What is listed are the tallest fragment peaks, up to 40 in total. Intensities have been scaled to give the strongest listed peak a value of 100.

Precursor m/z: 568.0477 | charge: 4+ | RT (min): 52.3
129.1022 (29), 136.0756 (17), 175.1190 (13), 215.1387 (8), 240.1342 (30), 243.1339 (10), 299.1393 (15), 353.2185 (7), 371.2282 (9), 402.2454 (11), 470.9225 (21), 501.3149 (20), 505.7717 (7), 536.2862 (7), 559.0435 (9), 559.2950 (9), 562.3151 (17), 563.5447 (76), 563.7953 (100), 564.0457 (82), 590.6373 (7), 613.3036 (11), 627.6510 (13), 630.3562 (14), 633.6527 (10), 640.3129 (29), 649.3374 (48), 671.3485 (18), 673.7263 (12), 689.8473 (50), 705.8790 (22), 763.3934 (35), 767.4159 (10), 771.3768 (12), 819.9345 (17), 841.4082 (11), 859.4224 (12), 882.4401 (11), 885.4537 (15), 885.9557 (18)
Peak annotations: 175.12 y1 | 402.25 y3 | 501.31 y4 | 630.36 y5 | 767.42 y6 | 882.44 y7 | 505.77 y8²⁺ | 562.32 y9²⁺ | 649.34 y10²⁺ | 705.88 y11²⁺ | 470.92 y11³⁺ | 763.39 y12²⁺ | 819.93 y13²⁺ | 885.45 y14²⁺ | 590.64 y14³⁺ | 633.65 y15³⁺ | 671.35 y16³⁺ | 371.23 b3 | 859.42 b7 | 240.13 b2-H2O | 353.22 b3-H2O | 613.30 b5-H2O | 841.41 b7-H2O | 563.54 parent-H2O⁴⁺ | 563.80 parent-NH3⁴⁺ | 215.14 int IE-CO | 243.13 int IE | 564.05 parent-NH3⁴⁺ isotope | 885.96 y14²⁺ isotope
Proposed peptide: EKIEMLDLC[Propionamide]LKDHEVNIR - 90%
Modified residues: propionamide on C9; Formula: C97H165N27O31S2; Calculated monoisotopic mass: 2268.1606 Da; Explained intensity: 77%; Backbone bonds with an ion: 15 of 17; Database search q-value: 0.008; Protein match: Condensin complex subunit capg-1 (capg-1, G5EFJ4); Species: Caenorhabditis elegans

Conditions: The biological source of the sample is Caenorhabditis elegans. Experimental condition: treatment: BS3 cross-linking; dose: 0.5 mM BS3; extract: in-gel trypsin digest of cross-linked bands. The peptides result from digestion with trypsin. The mass spectrometer used for acquisition was Orbitrap Ascend.